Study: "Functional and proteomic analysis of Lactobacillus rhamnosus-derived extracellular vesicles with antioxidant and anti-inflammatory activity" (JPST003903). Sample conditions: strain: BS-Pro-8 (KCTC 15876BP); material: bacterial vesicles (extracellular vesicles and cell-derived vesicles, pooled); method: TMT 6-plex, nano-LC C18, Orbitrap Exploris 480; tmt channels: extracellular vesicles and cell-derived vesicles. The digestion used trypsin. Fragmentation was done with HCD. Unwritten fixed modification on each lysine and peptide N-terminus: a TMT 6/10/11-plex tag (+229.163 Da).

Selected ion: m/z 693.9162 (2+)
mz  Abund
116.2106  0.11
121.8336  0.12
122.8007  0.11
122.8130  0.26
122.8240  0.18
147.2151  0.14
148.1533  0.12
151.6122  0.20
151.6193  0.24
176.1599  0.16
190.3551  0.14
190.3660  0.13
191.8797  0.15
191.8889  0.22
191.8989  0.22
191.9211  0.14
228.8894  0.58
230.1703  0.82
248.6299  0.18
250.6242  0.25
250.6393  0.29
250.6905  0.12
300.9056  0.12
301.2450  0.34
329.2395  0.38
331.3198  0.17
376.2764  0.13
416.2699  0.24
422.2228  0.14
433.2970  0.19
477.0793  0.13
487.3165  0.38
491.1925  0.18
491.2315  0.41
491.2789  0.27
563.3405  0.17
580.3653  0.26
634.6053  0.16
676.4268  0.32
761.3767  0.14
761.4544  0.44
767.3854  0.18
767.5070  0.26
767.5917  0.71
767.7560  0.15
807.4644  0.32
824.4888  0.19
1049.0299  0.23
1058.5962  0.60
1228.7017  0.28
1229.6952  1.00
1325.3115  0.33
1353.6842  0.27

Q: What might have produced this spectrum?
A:
  VSFLMFGK (0.99)

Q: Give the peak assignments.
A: 230.17 (whole tag); 301.25 (a1); 329.24 (b1); 376.28 (y1); 416.27 (b2); 433.30 (y2); 563.34 (b3); 580.37 (y3); 676.43 (b4); 807.46 (b5); 824.49 (y5); 1058.60 (y7)